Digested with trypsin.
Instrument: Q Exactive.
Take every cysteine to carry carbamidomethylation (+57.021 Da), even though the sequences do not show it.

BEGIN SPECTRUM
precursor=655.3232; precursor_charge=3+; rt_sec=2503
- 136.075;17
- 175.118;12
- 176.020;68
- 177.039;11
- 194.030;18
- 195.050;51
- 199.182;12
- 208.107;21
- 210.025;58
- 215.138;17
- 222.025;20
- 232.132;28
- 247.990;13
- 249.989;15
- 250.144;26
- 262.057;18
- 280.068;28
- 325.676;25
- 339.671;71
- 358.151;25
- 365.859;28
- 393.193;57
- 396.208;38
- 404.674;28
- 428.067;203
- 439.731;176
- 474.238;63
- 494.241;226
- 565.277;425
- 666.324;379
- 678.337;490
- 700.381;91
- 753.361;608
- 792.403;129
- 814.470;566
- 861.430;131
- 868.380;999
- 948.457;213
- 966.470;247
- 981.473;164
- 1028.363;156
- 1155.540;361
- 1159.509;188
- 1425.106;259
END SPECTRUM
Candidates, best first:
1. QPLYGHLSSIDSTATSMR, high
Mods: none | Precursor mass error: +0.4 ppm | Explained intensity: 66% | Residues the ladder does not order: Q1-L7, S16-M17
What each peak is: 136.075 [Imm-Y], 175.118 [y1], 208.107 [b2-H2O], 339.671 [b6-H2O^2], 358.151 [internal YGH], 393.193 [y3], 396.208 [b7-H2O^2], 439.731 [b8-H2O^2], 494.241 [y4], 565.277 [y5], 666.324 [y6], 678.337 [b6-H2O], 753.361 [y7], 792.403 [b7-NH3], 868.380 [y8], 966.470 [b9-NH3], 981.473 [y9], 1155.540 [y11]